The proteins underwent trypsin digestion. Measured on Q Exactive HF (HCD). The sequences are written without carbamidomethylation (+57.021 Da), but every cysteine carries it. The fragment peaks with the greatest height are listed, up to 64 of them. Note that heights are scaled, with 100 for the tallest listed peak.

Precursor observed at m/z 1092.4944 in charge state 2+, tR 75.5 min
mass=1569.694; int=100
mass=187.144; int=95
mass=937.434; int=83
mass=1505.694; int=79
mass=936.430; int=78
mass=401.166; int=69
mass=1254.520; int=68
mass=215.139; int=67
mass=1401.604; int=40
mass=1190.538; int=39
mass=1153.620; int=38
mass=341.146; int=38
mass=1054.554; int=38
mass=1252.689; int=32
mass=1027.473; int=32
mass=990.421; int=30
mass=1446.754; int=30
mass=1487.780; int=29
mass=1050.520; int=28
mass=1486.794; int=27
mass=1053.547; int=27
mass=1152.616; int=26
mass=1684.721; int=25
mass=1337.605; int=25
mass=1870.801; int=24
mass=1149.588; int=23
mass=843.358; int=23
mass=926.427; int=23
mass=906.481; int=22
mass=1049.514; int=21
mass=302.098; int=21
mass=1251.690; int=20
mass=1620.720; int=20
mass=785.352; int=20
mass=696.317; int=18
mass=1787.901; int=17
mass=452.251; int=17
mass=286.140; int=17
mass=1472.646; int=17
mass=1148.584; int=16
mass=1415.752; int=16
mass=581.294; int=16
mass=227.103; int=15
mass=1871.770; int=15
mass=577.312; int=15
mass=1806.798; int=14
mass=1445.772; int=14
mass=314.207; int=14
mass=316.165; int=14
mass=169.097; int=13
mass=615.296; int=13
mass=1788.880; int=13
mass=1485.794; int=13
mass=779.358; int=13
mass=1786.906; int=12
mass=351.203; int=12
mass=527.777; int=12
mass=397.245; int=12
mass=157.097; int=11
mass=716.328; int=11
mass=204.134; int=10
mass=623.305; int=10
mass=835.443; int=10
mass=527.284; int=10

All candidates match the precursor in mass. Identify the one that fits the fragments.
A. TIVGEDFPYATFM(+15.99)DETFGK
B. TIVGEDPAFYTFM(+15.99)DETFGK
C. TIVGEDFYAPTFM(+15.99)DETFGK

Chosen: B (TIVGEDPAFYTFM(+15.99)DETFGK). Matched b and y ions per candidate: 14 for A, 17 for B and 14 for C.

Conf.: confident
Labelled peaks:
* 204.134 = y2+
* 351.203 = y3+
* 452.251 = y4+
* 581.294 = y5+
* 696.317 = y6+
* 843.358 = y7+
* 990.421 = y8+
* 1254.520 = y10+
* 1401.604 = y11+
* 1472.646 = y12+
* 1569.694 = y13+
* 785.352 = y13++
* 1684.721 = y14+
* 1870.801 = y16+
* 215.139 = b2+
* 314.207 = b3+
* 615.296 = b6+
* 779.358 = y7-CH4SO+
* 926.427 = y8-CH4SO+
* 1027.473 = y9-CH4SO+
* 1190.538 = y10-CH4SO+
* 1337.605 = y11-CH4SO+
* 1505.694 = y13-CH4SO+
* 1620.720 = y14-CH4SO+
* 1806.798 = y16-CH4SO+
* 187.144 = a2+
* 286.140 = internal VGE
* 302.098 = internal GED
* 316.165 = internal PAF
* 401.166 = internal VGED
Likely interfering peptide: LITHQNQAFVVYAPENPSIVIPSEAEFEK (3+), giving y5+ 623.305, b7+ 835.443, b8+ 906.481, y8+ 936.430, y9+ 1049.514, b9+ 1053.547, y10+ 1148.584, b10+ 1152.616, b11+ 1251.690, b13+ 1485.794